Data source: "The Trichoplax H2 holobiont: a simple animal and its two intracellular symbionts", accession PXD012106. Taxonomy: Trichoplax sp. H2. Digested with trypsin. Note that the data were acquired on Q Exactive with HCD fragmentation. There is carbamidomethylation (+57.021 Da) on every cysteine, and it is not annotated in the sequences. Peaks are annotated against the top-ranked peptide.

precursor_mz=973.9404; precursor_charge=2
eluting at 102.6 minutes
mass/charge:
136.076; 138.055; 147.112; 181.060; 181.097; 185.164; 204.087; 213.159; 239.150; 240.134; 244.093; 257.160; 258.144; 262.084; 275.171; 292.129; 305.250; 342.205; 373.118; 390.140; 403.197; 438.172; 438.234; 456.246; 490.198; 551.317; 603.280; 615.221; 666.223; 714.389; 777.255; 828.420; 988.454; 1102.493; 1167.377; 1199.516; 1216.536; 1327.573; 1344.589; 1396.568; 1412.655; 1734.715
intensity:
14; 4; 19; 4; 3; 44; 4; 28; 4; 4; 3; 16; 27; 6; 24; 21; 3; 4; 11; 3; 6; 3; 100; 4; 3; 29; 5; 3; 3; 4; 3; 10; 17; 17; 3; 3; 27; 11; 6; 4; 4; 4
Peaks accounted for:
ion	m/z
imm. Y	136.076
y1	147.112
a2	185.164
b2	213.159
internal EN	244.093
y2-H2O	257.160
y2-NH3	258.144
internal NM[Oxidation]	262.084
y2	275.171
internal YQ	292.129
b3	342.205
y3	438.234
b4	456.246
y4	551.317
b5	603.280
y5	714.389
y6	828.420
y7	988.454
y8	1102.493
y9-NH3	1199.516
y9	1216.536
y10-NH3	1327.573
y10	1344.589
b11	1396.568
y13	1734.715
Best hit: VIENM[Oxidation]QNNCNYIYQK (99%)
Modifications: oxidation on M5 | Calculated monoisotopic mass: 1945.8662 Da | Precursor error: +0.0 ppm | Explained intensity: 87% | Backbone bonds with an ion: 13 of 14 | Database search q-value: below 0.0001 | Source protein: Uncharacterized protein (TRIADDRAFT_21132, B3RNY6) | Residues: 192-206 | Stretches of unproven order: V1-I2